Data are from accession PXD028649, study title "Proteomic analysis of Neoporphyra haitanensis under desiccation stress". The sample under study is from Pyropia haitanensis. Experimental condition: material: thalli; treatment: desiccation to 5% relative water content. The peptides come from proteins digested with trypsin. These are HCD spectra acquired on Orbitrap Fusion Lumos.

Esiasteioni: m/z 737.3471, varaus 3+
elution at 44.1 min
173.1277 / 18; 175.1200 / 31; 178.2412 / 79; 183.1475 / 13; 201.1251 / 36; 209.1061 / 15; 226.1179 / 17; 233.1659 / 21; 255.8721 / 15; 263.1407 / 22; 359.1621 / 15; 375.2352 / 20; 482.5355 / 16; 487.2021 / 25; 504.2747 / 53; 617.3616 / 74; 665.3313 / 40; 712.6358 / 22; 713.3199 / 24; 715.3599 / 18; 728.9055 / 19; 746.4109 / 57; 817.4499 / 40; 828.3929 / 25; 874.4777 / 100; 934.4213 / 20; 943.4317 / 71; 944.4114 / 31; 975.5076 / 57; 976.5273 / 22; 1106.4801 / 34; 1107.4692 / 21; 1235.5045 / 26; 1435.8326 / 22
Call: DLEVHAYDYETGAELESLR, 99%
Mods: none | Formula: C96H144N24O36 | Calculated mass: 2209.0175 Da | Error: +0.9 ppm | Intensity explained: 61% | Cleavages seen: 12 of 18 | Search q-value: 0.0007 | Measured neutral mass: 2209.019 Da
Assigned peaks: y8 at 874.4777, y5 at 617.3616, b8 at 943.4317, y6 at 746.4109, y9 at 975.5076, y4 at 504.2747, b6 at 665.3313, y7 at 817.4499, a2 at 201.1251, b9 at 1106.4801, y1 at 175.1200, b10 at 1235.5045, b7 at 828.3929, y3 at 375.2352, int HA at 209.1061